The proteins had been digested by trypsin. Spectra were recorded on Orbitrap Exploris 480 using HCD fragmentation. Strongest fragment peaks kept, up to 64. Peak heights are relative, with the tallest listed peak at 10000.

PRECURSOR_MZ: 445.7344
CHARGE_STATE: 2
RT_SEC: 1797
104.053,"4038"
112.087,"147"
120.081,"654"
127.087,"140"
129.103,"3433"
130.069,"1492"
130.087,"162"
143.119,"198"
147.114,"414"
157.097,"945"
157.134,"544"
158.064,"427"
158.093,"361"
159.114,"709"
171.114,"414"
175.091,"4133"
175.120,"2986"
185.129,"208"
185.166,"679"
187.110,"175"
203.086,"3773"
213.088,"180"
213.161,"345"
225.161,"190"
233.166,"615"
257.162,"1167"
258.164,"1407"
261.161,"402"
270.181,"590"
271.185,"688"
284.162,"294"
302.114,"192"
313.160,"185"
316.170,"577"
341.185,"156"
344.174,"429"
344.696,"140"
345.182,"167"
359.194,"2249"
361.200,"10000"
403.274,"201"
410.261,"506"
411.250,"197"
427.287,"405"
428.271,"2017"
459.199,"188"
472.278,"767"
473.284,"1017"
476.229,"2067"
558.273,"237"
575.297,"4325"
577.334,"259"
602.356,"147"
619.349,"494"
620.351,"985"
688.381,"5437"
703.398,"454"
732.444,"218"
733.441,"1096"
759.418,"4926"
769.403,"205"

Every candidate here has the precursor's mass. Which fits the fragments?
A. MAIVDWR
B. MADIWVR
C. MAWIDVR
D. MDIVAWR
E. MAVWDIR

A, which is MAIVDWR. How many b and y ions match? 9 for A, 5 for B, 5 for C, 3 for D and 5 for E.

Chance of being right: 99%
Assignments:
m/z 104.05: M immonium
m/z 112.09: R-NH3 immonium
m/z 157.13: internal AI-CO
m/z 158.09: y1-NH3+
m/z 175.09: a2+
m/z 175.12: y1+
m/z 185.13: internal AI
m/z 185.17: internal IV-CO
m/z 203.09: b2+
m/z 213.16: internal IV
m/z 302.11: internal DW
m/z 316.17: b3+
m/z 344.17: y2-NH3+
m/z 344.70: y5++
m/z 361.20: y2+
m/z 459.20: y3-NH3+
m/z 476.23: y3+
m/z 558.27: y4-NH3+
m/z 575.30: y4+
m/z 688.38: y5+
m/z 759.42: y6+
Likely also present: GVLFLPDK (2+), giving y1+ 147.11, b2+ 157.10, b3+ 270.18, y3+ 359.19, y4+ 472.28, y5+ 619.35